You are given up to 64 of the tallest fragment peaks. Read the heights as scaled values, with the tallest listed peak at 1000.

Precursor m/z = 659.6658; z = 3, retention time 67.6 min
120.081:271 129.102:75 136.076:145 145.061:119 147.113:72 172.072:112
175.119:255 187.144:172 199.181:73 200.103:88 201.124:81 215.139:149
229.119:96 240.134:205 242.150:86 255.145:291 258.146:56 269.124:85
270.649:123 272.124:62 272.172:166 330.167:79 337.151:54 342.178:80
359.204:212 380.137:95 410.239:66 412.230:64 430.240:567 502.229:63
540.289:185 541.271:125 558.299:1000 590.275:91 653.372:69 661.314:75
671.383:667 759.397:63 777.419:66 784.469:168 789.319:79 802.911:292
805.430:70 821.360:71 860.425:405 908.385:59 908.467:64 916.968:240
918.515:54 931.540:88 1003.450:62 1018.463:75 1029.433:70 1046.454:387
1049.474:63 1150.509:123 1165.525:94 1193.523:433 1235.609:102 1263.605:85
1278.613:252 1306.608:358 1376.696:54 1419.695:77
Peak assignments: 175.119: y1 +R | 272.172: y2 +P | 359.204: y3 +S | 430.240: y4 +A | 558.299: y5 +Q | 671.383: y6 +I | 784.469: y7 +L | 931.540: y8 +F | 759.397: y12++ | 802.911: y13++ +S | 860.425: y14++ +D | 916.968: y15++ +L | 145.061: b1 +(carb)-T | 258.146: b2 +L | 1046.454: b8 | 1193.523: b9 +F | 1306.608: b10 +L | 1419.695: b11 +I | 255.145: y2-NH3 | 342.178: y3-NH3 | 412.230: y4-H2O | 540.289: y5-H2O | 541.271: y5-NH3 | 270.649: y5-H2O++ | 653.372: y6-H2O | 240.134: b2-H2O | 1029.433: b8-NH3 | 1018.463: a8 | 1165.525: a9 | 1278.613: a10 | 200.103: int(QA) | 201.124: int(LD-CO) | 229.119: int(LD) | 242.150: int(IQ) | 502.229: int(LDSW) | 120.081: imm F
Assignment: (carb)-TLDSWRDEFLIQASPR (confidence 99%)
Chemical formula: C87H133N25O28; Theoretical neutral mass: 1975.9752 Da; Cleavages seen: 12 of 15; Source protein: Ras-related protein Rab-7a (RAB7A, P51149); Protein positions: 98-113; Precursor neutral mass: 1975.976 Da

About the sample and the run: The sample was taken from Homo sapiens. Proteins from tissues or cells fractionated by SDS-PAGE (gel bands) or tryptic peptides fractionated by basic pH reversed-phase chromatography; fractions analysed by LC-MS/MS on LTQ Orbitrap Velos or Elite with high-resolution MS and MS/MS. Enzyme used for proteolysis: trypsin. Dissociation method: HCD.